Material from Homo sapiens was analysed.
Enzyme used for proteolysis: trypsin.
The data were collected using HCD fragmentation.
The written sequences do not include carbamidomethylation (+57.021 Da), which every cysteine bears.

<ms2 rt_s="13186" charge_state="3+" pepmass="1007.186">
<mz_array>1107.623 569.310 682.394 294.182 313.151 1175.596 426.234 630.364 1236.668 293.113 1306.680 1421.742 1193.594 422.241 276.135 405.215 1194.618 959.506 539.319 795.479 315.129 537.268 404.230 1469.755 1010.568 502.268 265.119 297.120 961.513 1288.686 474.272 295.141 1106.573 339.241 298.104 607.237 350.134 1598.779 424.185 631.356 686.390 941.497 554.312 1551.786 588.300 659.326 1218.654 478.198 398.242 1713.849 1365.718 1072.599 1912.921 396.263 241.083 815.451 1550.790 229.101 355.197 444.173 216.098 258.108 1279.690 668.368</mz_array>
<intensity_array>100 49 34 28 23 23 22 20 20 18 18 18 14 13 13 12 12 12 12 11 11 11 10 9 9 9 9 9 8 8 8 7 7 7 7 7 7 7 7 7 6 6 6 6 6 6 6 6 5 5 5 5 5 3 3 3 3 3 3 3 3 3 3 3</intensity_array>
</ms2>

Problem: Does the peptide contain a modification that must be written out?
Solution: No reportable modification.

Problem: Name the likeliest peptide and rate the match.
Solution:
1. FSGPLKPMTFSIYEGQEPSQIIFQFK	0.99

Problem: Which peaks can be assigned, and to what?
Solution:
mz,ion
294.182,y(2)
422.241,y(3)
569.310,y(4)
682.394,y(5)
795.479,y(6)
398.242,y(6)++
1010.568,y(8)
1107.623,y(9)
554.312,y(9)++
1236.668,y(10)
1421.742,y(12)
1550.790,y(13)
1713.849,y(14)
502.268,b(5)
630.364,b(6)
959.506,b(9)
1106.573,b(10)
1193.594,b(11)
1306.680,b(12)
1469.755,b(13)
1598.779,b(14)
1912.921,b(17)
404.230,y(3)-H2O
405.215,y(3)-NH3
1218.654,y(10)-H2O
941.497,b(9)-H2O
1175.596,b(11)-H2O
588.300,b(11)-H2O++
1288.686,b(12)-H2O
474.272,a(5)
216.098,internal SQ
229.101,internal PM
258.108,internal QE
265.119,internal YE-CO
276.135,internal FQ
293.113,internal YE
295.141,internal PSQ-H2O
297.120,internal EGQ-H2O
313.151,internal PSQ
315.129,internal EGQ
339.241,internal PLK
350.134,internal YEG
355.197,internal SGPL
396.263,internal GPLK
426.234,internal PSQI
444.173,internal EGQE
478.198,internal YEGQ
539.319,internal PSQII
686.390,internal PSQIIF
1551.786,y(13) 13C

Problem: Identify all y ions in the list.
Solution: y2, y3, y4, y5, y6, y8, y9, y10, y12, y13 and y14.

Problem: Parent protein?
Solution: Cadherin-17 (CDH17, Q12864), residues 27 to 52.